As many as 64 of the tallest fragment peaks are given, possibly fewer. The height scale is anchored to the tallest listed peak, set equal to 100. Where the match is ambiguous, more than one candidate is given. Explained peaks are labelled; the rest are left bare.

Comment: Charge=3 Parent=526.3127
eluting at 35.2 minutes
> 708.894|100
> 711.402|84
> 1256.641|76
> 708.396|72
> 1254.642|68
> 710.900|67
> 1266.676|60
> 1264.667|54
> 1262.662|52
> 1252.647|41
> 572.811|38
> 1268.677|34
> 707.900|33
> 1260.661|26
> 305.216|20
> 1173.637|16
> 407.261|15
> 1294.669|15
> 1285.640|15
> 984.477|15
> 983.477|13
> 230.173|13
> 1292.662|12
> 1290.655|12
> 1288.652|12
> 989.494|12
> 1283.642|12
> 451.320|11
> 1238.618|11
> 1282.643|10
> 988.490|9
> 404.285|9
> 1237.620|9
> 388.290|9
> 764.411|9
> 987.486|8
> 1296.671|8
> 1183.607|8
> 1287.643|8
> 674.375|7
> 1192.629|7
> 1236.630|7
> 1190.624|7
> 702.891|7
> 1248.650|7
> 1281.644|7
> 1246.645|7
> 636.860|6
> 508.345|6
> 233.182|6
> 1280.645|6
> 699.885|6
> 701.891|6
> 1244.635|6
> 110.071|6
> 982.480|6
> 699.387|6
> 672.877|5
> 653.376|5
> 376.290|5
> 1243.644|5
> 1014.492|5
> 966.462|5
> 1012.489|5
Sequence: no reliable match
Neutral mass: 1575.916 Da

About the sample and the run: Sampled organism(s): Homo sapiens. The sample: material: cells. The protease used was trypsin. These are HCD spectra.